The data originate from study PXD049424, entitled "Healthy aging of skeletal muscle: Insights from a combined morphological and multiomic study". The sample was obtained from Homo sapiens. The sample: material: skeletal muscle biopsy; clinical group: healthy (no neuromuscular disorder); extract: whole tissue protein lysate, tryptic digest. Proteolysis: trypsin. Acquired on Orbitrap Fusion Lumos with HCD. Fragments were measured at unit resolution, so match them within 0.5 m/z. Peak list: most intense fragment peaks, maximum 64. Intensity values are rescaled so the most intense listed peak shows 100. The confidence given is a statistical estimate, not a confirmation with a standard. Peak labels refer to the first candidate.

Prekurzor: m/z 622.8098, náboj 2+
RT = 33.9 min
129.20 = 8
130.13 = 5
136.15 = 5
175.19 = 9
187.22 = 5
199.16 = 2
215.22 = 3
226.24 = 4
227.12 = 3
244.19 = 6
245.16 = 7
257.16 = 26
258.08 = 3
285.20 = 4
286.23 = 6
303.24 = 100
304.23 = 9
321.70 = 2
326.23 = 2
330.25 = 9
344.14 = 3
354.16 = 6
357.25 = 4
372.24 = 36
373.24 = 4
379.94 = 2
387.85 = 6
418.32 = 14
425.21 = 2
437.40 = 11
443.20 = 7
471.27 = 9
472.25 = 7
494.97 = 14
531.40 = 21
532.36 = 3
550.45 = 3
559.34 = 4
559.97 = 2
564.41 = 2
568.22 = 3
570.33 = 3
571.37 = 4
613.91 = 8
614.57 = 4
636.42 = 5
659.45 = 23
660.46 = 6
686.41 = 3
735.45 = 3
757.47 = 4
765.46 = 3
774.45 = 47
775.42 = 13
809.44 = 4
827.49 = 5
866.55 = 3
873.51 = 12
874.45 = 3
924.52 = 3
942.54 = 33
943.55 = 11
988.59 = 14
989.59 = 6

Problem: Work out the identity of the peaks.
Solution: 175.19 = y1; 303.24 = y2; 418.32 = y3; 531.40 = y4; 659.45 = y5; 330.25 = y5²⁺; 774.45 = y6; 387.85 = y6²⁺; 873.51 = y7; 437.40 = y7²⁺; 988.59 = y8; 494.97 = y8²⁺; 559.34 = y9²⁺; 257.16 = b2; 372.24 = b3; 471.27 = b4; 827.49 = b7; 942.54 = b8; 285.20 = y2-H2O; 286.23 = y2-NH3; 757.47 = y6-NH3; 354.16 = b3-H2O; 568.22 = b5-H2O; 809.44 = b7-H2O; 924.52 = b8-H2O; 344.14 = a3; 443.20 = a4; 686.41 = a6; 613.91 = p-H2O²⁺; 373.24 = b3+i; 532.36 = y4+i; 660.46 = y5+i; 775.42 = y6+i; 874.45 = y7+i; 943.55 = b8+i; 989.59 = y8+i

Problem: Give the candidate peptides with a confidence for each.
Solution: [Formyl]-VEDVDKLDQR (85%)

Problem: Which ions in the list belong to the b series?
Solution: b2, b3, b4, b7 and b8.

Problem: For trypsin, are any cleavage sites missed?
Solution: It contains 1, located after K6.